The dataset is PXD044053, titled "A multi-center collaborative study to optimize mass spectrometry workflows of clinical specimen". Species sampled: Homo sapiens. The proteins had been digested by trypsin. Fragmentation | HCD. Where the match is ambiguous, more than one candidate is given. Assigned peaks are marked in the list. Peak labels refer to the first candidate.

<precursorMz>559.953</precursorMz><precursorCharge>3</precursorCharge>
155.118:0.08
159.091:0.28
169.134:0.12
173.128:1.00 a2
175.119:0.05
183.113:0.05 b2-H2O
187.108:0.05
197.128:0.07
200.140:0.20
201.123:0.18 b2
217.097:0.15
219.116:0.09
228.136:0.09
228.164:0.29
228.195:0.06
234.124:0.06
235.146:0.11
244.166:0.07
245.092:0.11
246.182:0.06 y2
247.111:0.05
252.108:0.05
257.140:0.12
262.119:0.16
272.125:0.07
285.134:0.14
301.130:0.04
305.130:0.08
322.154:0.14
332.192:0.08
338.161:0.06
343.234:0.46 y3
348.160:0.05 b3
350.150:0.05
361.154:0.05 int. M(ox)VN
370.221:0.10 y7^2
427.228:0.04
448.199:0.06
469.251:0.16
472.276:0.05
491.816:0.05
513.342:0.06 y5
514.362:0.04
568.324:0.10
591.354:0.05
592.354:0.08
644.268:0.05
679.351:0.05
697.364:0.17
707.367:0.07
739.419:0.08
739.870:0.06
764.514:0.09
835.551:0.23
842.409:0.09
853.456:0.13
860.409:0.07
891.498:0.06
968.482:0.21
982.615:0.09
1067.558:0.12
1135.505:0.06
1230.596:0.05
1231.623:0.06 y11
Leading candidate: TVM(ox)VNIENPEGIPVK, carrying a sodium ion in place of a proton (+21.982 Da) at an undetermined site - 90%
Observed mass: 1676.837 Da